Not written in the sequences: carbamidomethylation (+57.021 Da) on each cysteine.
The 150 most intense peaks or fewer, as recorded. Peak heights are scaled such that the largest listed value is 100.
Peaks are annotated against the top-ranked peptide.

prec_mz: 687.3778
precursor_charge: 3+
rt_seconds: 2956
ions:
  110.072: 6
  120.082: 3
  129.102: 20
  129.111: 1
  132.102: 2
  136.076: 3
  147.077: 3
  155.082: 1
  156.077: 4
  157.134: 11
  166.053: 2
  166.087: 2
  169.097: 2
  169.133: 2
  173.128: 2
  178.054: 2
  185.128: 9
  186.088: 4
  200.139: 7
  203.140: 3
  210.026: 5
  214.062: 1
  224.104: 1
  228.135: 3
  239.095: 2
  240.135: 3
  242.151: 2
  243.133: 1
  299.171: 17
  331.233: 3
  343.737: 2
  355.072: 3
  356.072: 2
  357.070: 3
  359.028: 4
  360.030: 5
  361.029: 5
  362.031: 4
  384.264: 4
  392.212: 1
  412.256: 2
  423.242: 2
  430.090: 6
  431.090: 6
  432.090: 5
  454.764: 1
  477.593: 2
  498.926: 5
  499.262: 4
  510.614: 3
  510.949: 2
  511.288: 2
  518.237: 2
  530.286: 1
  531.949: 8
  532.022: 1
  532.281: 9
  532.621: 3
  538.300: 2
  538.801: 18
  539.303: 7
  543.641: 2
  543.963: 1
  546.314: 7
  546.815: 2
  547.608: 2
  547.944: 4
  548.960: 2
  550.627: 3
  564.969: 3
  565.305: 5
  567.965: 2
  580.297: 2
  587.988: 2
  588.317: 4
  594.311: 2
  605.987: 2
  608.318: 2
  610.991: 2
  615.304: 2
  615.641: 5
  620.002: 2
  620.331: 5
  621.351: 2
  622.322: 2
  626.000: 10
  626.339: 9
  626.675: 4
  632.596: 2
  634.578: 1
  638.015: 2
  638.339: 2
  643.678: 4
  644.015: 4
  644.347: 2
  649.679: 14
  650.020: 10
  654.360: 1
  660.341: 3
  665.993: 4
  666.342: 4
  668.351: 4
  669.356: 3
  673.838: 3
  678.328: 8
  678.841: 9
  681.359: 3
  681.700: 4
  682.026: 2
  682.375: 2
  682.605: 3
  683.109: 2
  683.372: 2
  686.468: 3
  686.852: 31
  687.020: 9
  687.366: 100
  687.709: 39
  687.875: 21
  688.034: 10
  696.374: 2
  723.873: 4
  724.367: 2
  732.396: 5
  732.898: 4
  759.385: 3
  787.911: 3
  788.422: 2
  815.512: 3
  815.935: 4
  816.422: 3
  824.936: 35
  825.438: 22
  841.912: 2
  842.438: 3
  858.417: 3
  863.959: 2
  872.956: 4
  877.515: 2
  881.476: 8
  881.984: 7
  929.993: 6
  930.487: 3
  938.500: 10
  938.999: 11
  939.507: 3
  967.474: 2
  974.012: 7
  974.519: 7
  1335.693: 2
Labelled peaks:
132.102,y1 +L
203.140,y2 +A
331.233,y3 +K
343.737,y6(2+) +ARK
815.512,y7 +E
546.314,y9(2+) +FE
1335.693,y11 +ED
668.351,y11(2+)
732.396,y12(2+) +K
824.936,y14(2+) +GQ
881.476,y15(2+) +I
587.988,y15(3+)
938.500,y16(2+) +N
626.000,y16(3+)
974.012,y17(2+) +A
649.679,y17(3+)
185.128,b2 +LA
299.171,b3 +N
412.256,b4 +I
787.911,y13-17(2+)
815.935,y14-18(2+)
816.422,y14-17(2+)
872.956,y15-17(2+)
929.993,y16-17(2+)
157.134,a2
384.264,a4
681.700,precursor-17(3+)
120.082,immonium F
546.815,y9(2+) M+1
588.317,y15(3+) M+1
626.339,y16(3+) M+1
626.675,y16(3+) M+2
650.020,y17(3+) M+1
732.898,y12(2+) M+1
825.438,y14(2+) M+1
881.984,y15(2+) M+1
930.487,y16-17(2+) M+1
938.999,y16(2+) M+1
939.507,y16(2+) M+2
974.519,y17(2+) M+1
Candidates:
1. LANIGQKEDFEEARKKAL (0.99)
Error: +2.6 ppm | Share of listed intensity explained: 33% | Protein: Argininosuccinate synthase (ASS1, P00966) | Position in protein: 35-52 | Organism: Homo sapiens | Order not shown by the fragments: G5-Q6, E8-D9, F10-E11, A13-K15

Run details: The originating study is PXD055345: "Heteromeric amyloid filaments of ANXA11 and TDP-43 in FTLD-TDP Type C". The sample was prepared from Homo sapiens. Sample details: material: prefrontal cortex, sarkosyl-insoluble filament extract; clinical group: FTLD-TDP type C; extract: sarkosyl-insoluble, chymotrypsin digest; fraction: 4. The proteins had been digested by chymotrypsin. Fragmentation was carried out by HCD, with Q Exactive Plus as the instrument.